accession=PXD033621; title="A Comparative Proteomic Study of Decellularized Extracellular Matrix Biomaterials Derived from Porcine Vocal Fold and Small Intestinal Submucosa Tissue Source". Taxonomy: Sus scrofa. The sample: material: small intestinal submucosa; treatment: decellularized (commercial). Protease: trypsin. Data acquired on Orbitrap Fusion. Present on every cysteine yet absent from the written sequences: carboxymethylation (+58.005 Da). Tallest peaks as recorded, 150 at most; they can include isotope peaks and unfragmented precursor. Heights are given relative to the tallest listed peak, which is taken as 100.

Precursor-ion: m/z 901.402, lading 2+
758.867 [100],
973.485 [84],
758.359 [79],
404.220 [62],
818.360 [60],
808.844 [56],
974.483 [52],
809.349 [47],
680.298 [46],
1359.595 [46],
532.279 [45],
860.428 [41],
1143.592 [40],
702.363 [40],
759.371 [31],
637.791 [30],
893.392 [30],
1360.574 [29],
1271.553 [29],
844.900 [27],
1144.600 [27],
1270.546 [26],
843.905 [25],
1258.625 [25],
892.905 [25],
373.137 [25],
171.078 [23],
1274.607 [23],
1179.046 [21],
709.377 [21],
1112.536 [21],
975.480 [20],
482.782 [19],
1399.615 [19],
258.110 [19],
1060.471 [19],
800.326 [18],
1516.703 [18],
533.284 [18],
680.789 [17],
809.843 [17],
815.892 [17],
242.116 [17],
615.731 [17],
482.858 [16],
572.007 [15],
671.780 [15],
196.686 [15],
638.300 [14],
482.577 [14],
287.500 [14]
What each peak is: y4 (404.22), y6 (532.28), y9 (860.43), y10 (973.49), y12 (1143.59), y13 (1258.63), y16²⁺ (758.36), y18²⁺ (843.91), b13 (1270.55), prec-NH3²⁺ (892.91), internal GAP[Oxidation] (242.12), internal P[Oxidation]GS (258.11), internal P[Oxidation]GSD (373.14), y6 isotope (533.28), y16²⁺ isotope (758.87), y16²⁺ 2nd isotope (759.37), y10 isotope (974.48), y10 2nd isotope (975.48), y12 isotope (1144.60), b13 isotope (1271.55)
Proposed peptide: DGNP[Oxidation]GSDGLP[Oxidation]GRDGAP[Oxidation]GSK
Match confidence: 40%